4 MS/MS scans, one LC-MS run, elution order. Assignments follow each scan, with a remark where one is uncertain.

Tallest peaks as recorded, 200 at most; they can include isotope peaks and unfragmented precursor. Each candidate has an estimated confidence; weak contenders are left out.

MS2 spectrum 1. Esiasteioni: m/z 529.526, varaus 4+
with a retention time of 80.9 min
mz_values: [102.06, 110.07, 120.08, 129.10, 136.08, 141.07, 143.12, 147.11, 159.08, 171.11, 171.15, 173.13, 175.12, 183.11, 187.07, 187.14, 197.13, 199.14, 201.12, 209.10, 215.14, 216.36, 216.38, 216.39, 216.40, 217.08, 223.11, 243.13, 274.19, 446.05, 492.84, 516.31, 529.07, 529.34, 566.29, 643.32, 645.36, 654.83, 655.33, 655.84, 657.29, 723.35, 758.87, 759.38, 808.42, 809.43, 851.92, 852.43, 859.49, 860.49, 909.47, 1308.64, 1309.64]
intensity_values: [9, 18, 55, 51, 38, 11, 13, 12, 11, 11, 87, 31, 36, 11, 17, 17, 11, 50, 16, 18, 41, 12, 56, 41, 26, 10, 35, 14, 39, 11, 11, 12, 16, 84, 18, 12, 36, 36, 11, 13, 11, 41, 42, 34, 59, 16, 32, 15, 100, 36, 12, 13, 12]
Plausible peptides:
1) LGEISVAHN[+0.9840]GNLTNKYEVR	medium
2) LGEISVAHNGN[+0.9840]LTNKYEVR	very low
Peaks accounted for, assuming the first: [(102.06, "immonium E"), (110.07, "immonium H"), (136.08, "immonium Y"), (143.12, "a2+"), (171.11, "b2+"), (175.12, "y1+"), (274.19, "y2+"), (566.29, "y4+"), (654.83, "y11++"), (655.33, "y11++ isotope"), (655.84, "y11++ 2nd isotope"), (723.35, "y12++"), (758.87, "y13++"), (759.38, "y13++ isotope"), (808.42, "y6+"), (809.43, "y6+ isotope"), (851.92, "y15++"), (852.43, "y15++ isotope"), (909.47, "y7+"), (1308.64, "y11+"), (1309.64, "y11+ isotope")]

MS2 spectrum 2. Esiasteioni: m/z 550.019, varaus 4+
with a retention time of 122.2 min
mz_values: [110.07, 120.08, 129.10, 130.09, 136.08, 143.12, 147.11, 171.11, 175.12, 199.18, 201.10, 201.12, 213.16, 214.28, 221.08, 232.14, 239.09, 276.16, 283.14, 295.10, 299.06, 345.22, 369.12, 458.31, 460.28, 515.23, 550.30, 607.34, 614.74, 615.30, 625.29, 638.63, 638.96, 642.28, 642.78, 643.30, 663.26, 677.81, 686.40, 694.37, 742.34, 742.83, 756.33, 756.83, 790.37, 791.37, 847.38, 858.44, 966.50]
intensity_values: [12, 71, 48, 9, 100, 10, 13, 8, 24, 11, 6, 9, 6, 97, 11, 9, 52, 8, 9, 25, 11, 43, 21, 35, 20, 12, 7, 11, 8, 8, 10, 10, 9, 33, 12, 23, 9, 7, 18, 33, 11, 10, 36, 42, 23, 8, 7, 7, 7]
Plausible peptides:
1) AVIPC[+57.0215]NINHPEVEPMIIGR + a calcium ion in place of two protons (+37.947 Da) (site open)	low
Peaks accounted for: [(110.07, "immonium H"), (143.12, "a2+"), (171.11, "b2+"), (175.12, "y1+"), (232.14, "y2+"), (345.22, "y3+"), (458.31, "y4+"), (638.63, "y16+++"), (638.96, "y16+++ isotope"), (642.28, "b11++"), (642.78, "b11++ isotope"), (686.40, "y6+"), (756.33, "b13++"), (756.83, "b13++ isotope")]

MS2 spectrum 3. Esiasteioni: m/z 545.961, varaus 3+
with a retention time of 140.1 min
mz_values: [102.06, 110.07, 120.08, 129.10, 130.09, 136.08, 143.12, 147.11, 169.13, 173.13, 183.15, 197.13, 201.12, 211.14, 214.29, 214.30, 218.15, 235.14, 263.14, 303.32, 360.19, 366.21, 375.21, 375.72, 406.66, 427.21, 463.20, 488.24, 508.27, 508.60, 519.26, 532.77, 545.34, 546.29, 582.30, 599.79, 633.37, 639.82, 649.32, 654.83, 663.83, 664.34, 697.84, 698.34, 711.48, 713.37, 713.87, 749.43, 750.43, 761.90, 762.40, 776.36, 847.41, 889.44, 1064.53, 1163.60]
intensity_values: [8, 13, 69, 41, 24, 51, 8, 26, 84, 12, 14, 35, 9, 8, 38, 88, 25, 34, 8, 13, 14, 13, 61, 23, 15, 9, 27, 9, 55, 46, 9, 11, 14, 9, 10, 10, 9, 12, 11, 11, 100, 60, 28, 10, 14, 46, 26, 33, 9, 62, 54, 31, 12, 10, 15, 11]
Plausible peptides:
1) LPVYVAEDPLLAVAK, carrying a calcium ion in place of two protons (+37.947 Da) at an undetermined site	fairly high
Peaks accounted for: [(129.10, "y1-H2O+"), (130.09, "y1-NH3+"), (136.08, "immonium Y"), (147.11, "y1+"), (183.15, "a2+"), (201.12, "y2-NH3+"), (211.14, "b2+"), (218.15, "y2+"), (360.19, "int(PVY)"), (488.24, "y9-H2O++"), (508.27, "y14+++"), (508.60, "y14+++ isotope"), (532.77, "y10++"), (582.30, "y11++"), (654.83, "y12-H2O++"), (663.83, "y12++"), (664.34, "y12++ isotope"), (711.48, "y7+"), (713.37, "y13++"), (713.87, "y13++ isotope"), (761.90, "y14++"), (762.40, "y14++ isotope"), (1064.53, "y10+"), (1163.60, "y11+")]

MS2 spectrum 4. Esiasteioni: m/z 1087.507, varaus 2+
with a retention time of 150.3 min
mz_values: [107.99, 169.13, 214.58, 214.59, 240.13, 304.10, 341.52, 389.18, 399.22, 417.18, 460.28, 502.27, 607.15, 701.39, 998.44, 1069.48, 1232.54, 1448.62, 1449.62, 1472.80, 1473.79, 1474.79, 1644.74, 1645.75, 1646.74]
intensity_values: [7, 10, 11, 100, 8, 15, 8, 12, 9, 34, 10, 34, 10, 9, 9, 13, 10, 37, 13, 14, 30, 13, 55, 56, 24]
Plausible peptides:
1) IGMDLPVSEYAYN[+0.9840]MEEALK	medium
Peaks accounted for: [(304.10, "int(GMD)"), (389.18, "a4+"), (417.18, "b4+"), (460.28, "y4+"), (998.44, "y8+"), (1069.48, "y9+"), (1232.54, "y10+"), (1448.62, "y12+"), (1449.62, "y12+ isotope"), (1644.74, "y14+"), (1645.75, "y14+ isotope"), (1646.74, "y14+ 2nd isotope")]

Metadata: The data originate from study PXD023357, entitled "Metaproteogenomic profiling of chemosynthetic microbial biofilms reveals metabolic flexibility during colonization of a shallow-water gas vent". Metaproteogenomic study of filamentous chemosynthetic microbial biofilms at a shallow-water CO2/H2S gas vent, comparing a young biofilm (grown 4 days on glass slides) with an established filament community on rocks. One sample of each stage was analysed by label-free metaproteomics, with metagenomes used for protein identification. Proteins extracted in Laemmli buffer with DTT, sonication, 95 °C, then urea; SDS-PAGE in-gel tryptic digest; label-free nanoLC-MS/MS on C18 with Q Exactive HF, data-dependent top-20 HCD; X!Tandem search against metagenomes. Sample details: organism: microbial mat metagenome (Epsilon- and Gammaproteobacteria); material: filamentous microbial biofilm; setting: shallow-water marine gas vent, about 3 m depth; extract: total protein, Laemmli buffer and urea, in-gel trypsin digest; method: label-free nanoLC-MS/MS, C18, Q Exactive HF, data-dependent acquisition. Cleaved with trypsin.